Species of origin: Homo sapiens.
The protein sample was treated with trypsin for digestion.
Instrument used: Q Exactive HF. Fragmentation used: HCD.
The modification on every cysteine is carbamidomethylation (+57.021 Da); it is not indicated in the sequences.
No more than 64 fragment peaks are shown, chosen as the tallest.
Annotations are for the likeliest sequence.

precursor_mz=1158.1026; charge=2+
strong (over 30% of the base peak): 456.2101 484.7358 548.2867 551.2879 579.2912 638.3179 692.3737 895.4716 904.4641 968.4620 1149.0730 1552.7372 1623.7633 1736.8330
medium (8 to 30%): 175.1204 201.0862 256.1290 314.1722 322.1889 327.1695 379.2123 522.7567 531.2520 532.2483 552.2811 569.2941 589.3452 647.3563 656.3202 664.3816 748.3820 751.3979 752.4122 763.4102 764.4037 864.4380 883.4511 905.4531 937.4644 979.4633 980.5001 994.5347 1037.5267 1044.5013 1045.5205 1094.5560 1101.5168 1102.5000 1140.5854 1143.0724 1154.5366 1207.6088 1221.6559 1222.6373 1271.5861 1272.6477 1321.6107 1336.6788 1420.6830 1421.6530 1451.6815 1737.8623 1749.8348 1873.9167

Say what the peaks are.
175.1204 y1+; 322.1889 y2+; 548.2867 y4+; 647.3563 y5+; 895.4716 y7+; 994.5347 y8+; 1221.6559 y10+; 1336.6788 y11+; 1552.7372 y13+; 1873.9167 y16+; 937.4644 y16++; 201.0862 b2+; 314.1722 b3+; 579.2912 b5+; 692.3737 b6+; 763.4102 b7+; 1420.6830 b13+; 531.2520 y4-NH3+; 664.3816 a6+; 1149.0730 parent-H2O++; 379.2123 int LQH

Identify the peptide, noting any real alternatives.
AELQHIATDDNLVFTVPEFR (prob. 99%)